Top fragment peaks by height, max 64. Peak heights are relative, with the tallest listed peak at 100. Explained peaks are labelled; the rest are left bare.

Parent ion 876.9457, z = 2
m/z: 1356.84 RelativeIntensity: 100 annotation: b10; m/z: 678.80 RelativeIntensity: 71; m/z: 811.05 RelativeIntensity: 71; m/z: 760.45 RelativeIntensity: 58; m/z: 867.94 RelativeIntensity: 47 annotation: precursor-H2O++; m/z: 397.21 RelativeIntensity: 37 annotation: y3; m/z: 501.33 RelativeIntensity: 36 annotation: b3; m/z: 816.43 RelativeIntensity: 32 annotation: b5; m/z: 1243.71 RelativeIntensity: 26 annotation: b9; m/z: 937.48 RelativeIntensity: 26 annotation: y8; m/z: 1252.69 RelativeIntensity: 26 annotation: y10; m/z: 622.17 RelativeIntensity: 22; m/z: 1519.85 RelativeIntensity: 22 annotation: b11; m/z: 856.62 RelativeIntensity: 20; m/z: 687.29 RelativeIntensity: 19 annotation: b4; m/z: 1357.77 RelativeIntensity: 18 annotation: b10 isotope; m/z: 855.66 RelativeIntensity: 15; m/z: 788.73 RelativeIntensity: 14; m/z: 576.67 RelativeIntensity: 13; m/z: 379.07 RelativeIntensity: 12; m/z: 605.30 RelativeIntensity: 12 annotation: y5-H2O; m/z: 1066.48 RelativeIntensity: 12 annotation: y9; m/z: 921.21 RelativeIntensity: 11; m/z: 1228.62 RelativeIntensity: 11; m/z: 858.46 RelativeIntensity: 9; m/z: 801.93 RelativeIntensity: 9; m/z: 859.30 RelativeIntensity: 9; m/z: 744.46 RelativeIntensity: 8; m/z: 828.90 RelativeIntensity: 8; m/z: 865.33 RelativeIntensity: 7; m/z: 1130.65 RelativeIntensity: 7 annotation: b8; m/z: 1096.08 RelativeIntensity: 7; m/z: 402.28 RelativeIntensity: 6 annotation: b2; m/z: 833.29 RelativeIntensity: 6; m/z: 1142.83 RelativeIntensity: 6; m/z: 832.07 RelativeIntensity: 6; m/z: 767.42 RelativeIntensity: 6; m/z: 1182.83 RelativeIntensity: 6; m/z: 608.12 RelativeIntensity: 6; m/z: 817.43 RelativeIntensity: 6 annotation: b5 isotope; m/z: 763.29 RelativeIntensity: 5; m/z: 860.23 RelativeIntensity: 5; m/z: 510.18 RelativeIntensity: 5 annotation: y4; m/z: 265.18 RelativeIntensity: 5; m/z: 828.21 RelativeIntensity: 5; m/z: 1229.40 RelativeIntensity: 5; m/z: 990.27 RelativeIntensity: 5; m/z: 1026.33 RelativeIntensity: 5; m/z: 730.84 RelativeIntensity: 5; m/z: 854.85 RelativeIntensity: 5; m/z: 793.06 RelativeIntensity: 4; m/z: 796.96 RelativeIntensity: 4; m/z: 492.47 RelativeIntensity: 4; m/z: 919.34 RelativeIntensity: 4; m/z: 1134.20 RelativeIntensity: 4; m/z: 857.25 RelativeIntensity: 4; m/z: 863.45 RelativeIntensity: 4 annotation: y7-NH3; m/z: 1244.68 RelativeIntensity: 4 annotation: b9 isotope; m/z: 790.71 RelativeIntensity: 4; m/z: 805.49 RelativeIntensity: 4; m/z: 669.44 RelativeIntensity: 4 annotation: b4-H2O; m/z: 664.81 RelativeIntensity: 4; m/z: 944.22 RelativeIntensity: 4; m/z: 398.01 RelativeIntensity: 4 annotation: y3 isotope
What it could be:
1. [+229.1629]-TAVWEGPC[+57.0215]LIYTN (very high, 99%)
Modified residues: a TMT 6/10/11-plex tag on the N-terminus and carbamidomethylation on C8
Chemical formula: C77[13C]4H122N17[15N]O23S
Calculated mass: 1751.8755 Da
Cleavages seen: 8 of 12
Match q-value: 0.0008
Taxon: Paratrimastix pyriformis
Observed mass: 1751.877 Da
Order taken from the database: T1-A2, G6-C8, T12-N13

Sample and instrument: This one is from Paratrimastix pyriformis. Recorded for this sample: material: cells; tmt channels: differential centrifugation subcellular fractions (LOPIT). Protein digestion was performed with trypsin. The peptide ions were fragmented by CID; the mass spectrometer was Orbitrap Fusion. Fragment m/z values are accurate only to about 0.5.